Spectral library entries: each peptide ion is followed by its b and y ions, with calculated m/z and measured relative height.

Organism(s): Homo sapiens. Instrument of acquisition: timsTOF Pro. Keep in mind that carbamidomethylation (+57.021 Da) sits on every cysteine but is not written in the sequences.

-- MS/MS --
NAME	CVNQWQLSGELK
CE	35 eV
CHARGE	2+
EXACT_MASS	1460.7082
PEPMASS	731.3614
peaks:
260.106 | 26 "b2"
260.197 | 25 "y2"
374.149 | 72 "b3"
389.239 | 34 "y3"
446.261 | 29 "y4"
502.208 | 24 "b4"
533.293 | 20 "y5"
646.377 | 11 "y6"
688.287 | 20 "b5"
774.436 | 100 "y7"
816.346 | 41 "b6"
960.515 | 29 "y8"
1088.573 | 19 "y9"
1202.616 | 37 "y10"

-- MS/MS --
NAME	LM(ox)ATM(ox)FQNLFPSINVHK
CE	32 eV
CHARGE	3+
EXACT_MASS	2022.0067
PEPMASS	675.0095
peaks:
261.127 | 33 "b2"
284.172 | 69 "y2"
397.730 | 26 "y7^2+"
433.212 | 30 "b4"
497.283 | 20 "y4"
580.247 | 33 "b5"
610.367 | 16 "y5"
697.399 | 13 "y6"
727.315 | 13 "b6"
794.452 | 100 "y7"
855.374 | 30 "b7"
941.520 | 29 "y8"
969.417 | 20 "b8"
1082.501 | 46 "b9"
1168.647 | 26 "y10"

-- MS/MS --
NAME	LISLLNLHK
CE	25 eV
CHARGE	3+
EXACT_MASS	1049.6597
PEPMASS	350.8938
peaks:
284.172 | 100 "y2"
369.237 | 72 "y6^2+"
397.256 | 82 "y3"
511.299 | 93 "y4"
624.383 | 45 "y5"
737.467 | 48 "y6"
824.499 | 28 "y7"

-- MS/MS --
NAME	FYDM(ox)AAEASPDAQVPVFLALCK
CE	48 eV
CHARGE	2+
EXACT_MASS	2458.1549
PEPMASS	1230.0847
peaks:
307.143 | 73 "y2"
420.228 | 86 "y3"
426.166 | 48 "b3"
491.265 | 45 "y4"
573.201 | 53 "b4"
604.349 | 56 "y5"
644.238 | 43 "b5"
715.276 | 87 "b6"
751.417 | 14 "y6"
844.318 | 100 "b7"
915.355 | 34 "b8"
947.538 | 79 "y8"
1002.387 | 94 "b9"
1046.607 | 78 "y9"
1214.467 | 75 "b11"
1413.563 | 84 "b13"
1457.782 | 31 "y13"
1512.631 | 51 "b14"
1544.814 | 68 "y14"

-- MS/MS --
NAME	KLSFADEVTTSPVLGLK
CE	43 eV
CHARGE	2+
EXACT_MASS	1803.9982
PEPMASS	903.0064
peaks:
317.218 | 100 "y3"
329.218 | 41 "b3"
430.302 | 41 "y4"
476.287 | 40 "b4"
529.371 | 8 "y5"
547.324 | 29 "b5"
626.424 | 31 "y6"
662.351 | 40 "b6"
713.456 | 36 "y7"
791.393 | 43 "b7"
814.503 | 48 "y8"
890.462 | 14 "b8"
915.551 | 39 "y9"
991.509 | 6 "b9"
1014.619 | 26 "y10"
1143.662 | 20 "y11"
1179.589 | 27 "b11"
1258.689 | 51 "y12"
1329.726 | 16 "y13"
1476.794 | 32 "y14"

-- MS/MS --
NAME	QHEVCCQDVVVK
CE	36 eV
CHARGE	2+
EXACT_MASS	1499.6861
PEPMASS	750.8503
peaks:
266.125 | 99 "b2"
395.167 | 100 "b3"
559.345 | 97 "y5"
654.266 | 47 "b5"
1007.465 | 47 "y8"
1106.533 | 58 "y9"
1235.576 | 95 "y10"

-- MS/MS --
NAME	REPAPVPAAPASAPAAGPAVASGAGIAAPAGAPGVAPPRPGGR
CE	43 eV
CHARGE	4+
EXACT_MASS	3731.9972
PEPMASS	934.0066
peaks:
276.150 | 55 "b5^2+"
409.730 | 78 "b8^2+"
454.241 | 27 "b4"
493.775 | 47 "b10^2+"
529.293 | 72 "b11^2+"
530.804 | 34 "y11^2+"
608.328 | 59 "b13^2+"
650.362 | 36 "b6"
678.878 | 59 "y15^2+"
692.373 | 45 "b15^2+"
714.397 | 67 "y16^2+"
727.891 | 47 "b16^2+"
736.421 | 27 "y7"
749.916 | 45 "y17^2+"
834.968 | 40 "y19^2+"
840.447 | 94 "b19^2+"
870.487 | 48 "y20^2+"
889.489 | 100 "b9"
898.998 | 52 "y21^2+"
969.016 | 45 "b22^2+"
978.032 | 45 "y23^2+"
1111.611 | 56 "y26^2+"
1140.122 | 94 "y27^2+"
1175.641 | 9 "y28^2+"
1189.135 | 10 "b28^2+"
1211.159 | 45 "y29^2+"
1215.648 | 30 "b13"
1237.661 | 13 "b29^2+"
1259.686 | 43 "y30^2+"
1259.697 | 26 "y14"
1422.765 | 38 "y34^2+"
1454.775 | 16 "b16"

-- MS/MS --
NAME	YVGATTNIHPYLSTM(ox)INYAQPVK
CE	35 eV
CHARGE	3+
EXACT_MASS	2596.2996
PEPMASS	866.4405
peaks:
236.150 | 41 "y4^2+"
263.139 | 38 "b2"
320.160 | 49 "b3"
343.234 | 100 "y3"
391.198 | 23 "b4"
492.245 | 14 "b5"
540.281 | 49 "y9^2+"
542.330 | 17 "y5"
634.321 | 34 "y11^2+"
819.436 | 37 "y7"
820.420 | 41 "b8"
820.921 | 44 "y14^2+"
833.401 | 71 "b15^2+"
889.943 | 29 "b16^2+"
932.520 | 6 "y8"
1003.014 | 47 "y17^2+"
1028.496 | 14 "b18^2+"
1053.538 | 53 "y18^2+"
1054.532 | 26 "b10"
1079.555 | 20 "y9"
1104.062 | 55 "y19^2+"
1128.044 | 29 "b20^2+"
1139.580 | 29 "y20^2+"
1168.091 | 63 "y21^2+"
1217.625 | 36 "y22^2+"
1267.635 | 18 "y11"

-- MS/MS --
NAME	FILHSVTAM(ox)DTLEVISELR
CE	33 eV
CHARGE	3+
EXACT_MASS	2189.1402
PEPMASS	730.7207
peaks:
417.246 | 51 "y3"
504.278 | 96 "y4"
511.303 | 79 "b4"
616.803 | 64 "b11^2+"
617.362 | 100 "y5"
661.337 | 15 "y11^2+"
697.403 | 35 "b6"
716.430 | 59 "y6"
845.473 | 68 "y7"
869.488 | 62 "b8"
958.557 | 64 "y8"
965.501 | 85 "y17^2+"